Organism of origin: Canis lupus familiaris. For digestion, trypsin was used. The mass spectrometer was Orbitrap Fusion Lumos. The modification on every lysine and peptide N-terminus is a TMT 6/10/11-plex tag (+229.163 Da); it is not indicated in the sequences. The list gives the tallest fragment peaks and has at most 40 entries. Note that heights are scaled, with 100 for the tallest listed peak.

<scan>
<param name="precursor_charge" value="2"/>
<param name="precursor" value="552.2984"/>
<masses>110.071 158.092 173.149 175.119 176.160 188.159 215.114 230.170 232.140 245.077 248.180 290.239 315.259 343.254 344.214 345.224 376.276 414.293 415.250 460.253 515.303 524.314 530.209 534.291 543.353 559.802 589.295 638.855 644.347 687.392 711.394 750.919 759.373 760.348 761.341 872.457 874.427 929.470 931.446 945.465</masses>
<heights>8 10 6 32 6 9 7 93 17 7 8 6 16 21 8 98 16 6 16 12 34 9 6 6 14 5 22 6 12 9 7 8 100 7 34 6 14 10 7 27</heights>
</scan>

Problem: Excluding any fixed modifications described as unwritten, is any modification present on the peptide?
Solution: No modification to report.

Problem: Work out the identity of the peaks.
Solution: 175.119: y1 +R, 232.140: y2 +G, 345.224: y3 +I, 460.253: y4 +D, 589.295: y5 +E, 761.341: y7 +GD, 343.254: b1 +I, 515.303: b3 +GD, 644.347: b4 +E, 759.373: b5 +D, 872.457: b6 +I, 929.470: b7 +G, 158.092: y1-NH3, 215.114: y2-NH3, 315.259: a1, 245.077: int(DE), 230.170: tag ion

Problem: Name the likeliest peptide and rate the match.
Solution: IGDEDIGR (prob. 0.99)